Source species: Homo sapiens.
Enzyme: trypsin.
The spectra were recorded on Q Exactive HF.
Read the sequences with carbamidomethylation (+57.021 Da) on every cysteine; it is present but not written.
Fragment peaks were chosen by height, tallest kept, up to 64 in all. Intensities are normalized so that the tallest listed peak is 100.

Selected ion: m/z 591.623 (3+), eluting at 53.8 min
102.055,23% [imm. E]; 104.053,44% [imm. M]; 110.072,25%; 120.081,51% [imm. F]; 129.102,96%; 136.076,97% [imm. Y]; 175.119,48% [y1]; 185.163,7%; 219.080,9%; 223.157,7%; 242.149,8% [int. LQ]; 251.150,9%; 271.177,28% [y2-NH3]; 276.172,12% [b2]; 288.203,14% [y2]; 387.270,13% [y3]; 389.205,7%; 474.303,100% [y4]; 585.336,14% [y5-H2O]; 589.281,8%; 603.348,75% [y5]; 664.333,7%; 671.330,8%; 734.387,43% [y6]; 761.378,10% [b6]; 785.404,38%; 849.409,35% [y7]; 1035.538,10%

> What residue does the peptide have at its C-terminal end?
R, that is, arginine.

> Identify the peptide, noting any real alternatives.
FKLQEDYDMESVLR - very strong, 99%